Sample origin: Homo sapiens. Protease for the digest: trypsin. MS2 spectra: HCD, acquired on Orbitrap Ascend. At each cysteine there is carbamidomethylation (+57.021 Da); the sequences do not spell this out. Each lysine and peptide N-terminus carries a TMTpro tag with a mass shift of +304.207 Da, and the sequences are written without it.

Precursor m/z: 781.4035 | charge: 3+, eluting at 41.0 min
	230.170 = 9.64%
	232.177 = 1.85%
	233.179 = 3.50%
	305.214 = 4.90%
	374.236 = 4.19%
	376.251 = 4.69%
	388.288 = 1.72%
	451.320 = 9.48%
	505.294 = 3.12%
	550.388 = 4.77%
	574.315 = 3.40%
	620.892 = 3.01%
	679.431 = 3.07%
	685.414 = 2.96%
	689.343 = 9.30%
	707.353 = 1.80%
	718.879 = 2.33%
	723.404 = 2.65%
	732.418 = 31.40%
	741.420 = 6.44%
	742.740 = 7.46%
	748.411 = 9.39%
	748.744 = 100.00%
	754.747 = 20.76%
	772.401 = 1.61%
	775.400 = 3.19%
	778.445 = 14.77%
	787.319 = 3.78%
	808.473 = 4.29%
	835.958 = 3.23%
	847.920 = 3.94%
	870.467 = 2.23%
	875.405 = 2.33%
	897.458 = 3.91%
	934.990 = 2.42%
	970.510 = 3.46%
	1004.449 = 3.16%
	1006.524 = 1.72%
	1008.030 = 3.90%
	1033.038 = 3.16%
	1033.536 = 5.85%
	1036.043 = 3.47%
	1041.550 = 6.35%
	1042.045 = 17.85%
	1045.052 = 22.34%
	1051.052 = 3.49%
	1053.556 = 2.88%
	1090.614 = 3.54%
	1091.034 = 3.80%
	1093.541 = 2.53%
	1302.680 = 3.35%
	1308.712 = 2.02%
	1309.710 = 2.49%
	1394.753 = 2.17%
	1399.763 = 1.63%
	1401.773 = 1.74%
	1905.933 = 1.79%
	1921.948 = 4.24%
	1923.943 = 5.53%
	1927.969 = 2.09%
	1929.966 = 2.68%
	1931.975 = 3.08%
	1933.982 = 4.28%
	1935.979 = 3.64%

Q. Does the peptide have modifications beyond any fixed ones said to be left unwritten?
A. Yes; phosphorylation on S3.

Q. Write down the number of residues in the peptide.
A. Length: 12 residues.

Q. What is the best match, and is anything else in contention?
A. AES[Phospho]DGEEKEEVK
ID confidence: 99%

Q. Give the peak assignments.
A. 748.74: precursor-H3PO4+++, 778.45: y8++, 451.32: y1, 748.41: int(GEEK), 689.34: b4-H3PO4, 741.42: y7-NH3++, 305.21: tag ion, 550.39: y2, 376.25: b1, 808.47: y4, 847.92: b10-H3PO4++, 897.46: b11-H3PO4++, 787.32: b4, 574.32: b3-H3PO4, 835.96: y9++, 775.40: precursor-H2O+++, 1004.45: b7-H3PO4, 505.29: b2, 679.43: y3, 620.89: y5++, 685.41: y6++, 934.99: y11-H3PO4++, 718.88: b8-H3PO4++, 875.41: b6-H3PO4, 870.47: y10-H3PO4++

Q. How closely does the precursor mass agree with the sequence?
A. Computed m/z 781.4030, giving +0.6 ppm error.